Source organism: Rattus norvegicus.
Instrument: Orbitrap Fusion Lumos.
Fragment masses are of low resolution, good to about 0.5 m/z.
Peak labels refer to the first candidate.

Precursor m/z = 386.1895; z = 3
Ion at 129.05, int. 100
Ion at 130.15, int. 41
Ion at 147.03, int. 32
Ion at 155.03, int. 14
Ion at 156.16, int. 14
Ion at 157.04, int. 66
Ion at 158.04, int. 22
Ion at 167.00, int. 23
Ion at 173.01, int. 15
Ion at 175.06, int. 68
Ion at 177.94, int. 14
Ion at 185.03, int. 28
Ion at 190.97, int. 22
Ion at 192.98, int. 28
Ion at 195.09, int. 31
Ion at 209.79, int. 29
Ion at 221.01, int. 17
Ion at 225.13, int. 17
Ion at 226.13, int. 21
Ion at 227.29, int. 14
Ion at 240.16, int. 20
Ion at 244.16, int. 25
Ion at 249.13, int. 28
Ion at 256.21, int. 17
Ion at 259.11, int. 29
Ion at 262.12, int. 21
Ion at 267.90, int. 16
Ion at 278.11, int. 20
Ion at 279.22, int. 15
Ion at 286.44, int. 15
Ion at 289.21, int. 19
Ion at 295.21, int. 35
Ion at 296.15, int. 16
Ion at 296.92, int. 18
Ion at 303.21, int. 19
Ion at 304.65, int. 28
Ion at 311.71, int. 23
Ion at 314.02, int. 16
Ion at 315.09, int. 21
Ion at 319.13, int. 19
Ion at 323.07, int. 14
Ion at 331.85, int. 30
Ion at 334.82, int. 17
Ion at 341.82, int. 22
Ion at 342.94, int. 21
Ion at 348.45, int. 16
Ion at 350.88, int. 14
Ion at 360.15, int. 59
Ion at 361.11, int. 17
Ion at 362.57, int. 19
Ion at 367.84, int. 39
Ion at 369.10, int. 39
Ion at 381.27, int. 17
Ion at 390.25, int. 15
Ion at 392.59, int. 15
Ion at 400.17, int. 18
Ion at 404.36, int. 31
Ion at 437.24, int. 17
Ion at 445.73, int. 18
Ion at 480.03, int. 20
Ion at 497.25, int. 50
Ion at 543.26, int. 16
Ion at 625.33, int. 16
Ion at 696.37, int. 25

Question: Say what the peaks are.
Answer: 175.06: y1; 303.21: y2; 360.15: y3; 497.25: y4; 625.33: y5; 696.37: y6; 543.26: y9^2; 185.03: b2; 157.04: y1-H2O or a2; 361.11: y3 iso1

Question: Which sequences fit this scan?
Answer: AIEM[+15.9949]AQHGQR, 99%

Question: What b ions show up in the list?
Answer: b2.

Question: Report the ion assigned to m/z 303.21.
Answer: m/z: 303.21 | Ion: y2 | Description: the last 2 residues (QR), charge 1+

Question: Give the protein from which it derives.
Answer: Serine/threonine-protein kinase BRSK2 (Brsk2, D3ZML2), residues 401 to 410.

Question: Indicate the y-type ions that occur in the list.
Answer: y1, y2, y3, y4, y5, y6 and y9.